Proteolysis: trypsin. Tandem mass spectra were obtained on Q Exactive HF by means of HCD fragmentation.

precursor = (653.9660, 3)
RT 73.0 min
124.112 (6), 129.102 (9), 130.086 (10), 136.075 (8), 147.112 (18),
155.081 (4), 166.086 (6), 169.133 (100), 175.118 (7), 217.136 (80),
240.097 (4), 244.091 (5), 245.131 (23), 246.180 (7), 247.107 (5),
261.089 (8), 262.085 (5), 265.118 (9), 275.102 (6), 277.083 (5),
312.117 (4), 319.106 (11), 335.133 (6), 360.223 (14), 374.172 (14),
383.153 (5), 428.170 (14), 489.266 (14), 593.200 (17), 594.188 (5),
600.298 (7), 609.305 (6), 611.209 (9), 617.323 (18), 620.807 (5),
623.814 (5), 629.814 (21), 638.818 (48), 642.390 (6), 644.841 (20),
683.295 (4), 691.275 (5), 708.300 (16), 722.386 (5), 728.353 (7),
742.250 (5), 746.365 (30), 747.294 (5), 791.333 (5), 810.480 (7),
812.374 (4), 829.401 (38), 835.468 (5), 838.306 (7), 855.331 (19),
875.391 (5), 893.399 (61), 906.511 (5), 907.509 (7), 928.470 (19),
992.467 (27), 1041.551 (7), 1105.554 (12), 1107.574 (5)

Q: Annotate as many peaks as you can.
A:
147.112 → y1+ +K
246.180 → y2+ +V
360.223 → y3+ +N
489.266 → y4+ +E
617.323 → y5+ +Q
746.365 → y6+ +E
893.399 → y7+ +M(+15.99)
992.467 → y8+ +V
1105.554 → y9+ +L
245.131 → b2+ +LM
374.172 → b3+ +E
708.300 → b6+ +YGN
855.331 → b7+ +M(+15.99)
129.102 → y1-H2O+
130.086 → y1-NH3+
600.298 → y5-NH3+
728.353 → y6-H2O+
829.401 → y7-CH4SO+
875.391 → y7-H2O+
928.470 → y8-CH4SO+
1041.551 → y9-CH4SO+
691.275 → b6-NH3+
791.333 → b7-CH4SO+
838.306 → b7-NH3+
217.136 → a2+
244.091 → internal EN
261.089 → internal ME
262.085 → internal NM(+15.99)
277.083 → internal M(+15.99)E
319.106 → internal GNM(+15.99)
335.133 → internal YGN
136.075 → imm. Y

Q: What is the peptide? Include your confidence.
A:
* LMEYGNM(+15.99)LVM(+15.99)EQENVK (99%)

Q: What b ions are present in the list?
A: b2, b3, b6 and b7.

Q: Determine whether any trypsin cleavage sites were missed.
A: It has none.

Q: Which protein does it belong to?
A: Ribulose bisphosphate carboxylase/oxygenase activase, chloroplastic (RCA, P10896, Arabidopsis thaliana), residues 393 to 408 (not unique: other genes encoding it, 1).

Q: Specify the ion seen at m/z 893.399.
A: Assignment for m/z 893.399: y7+, i.e. the last 7 residues (MEQENVK), charge 1+.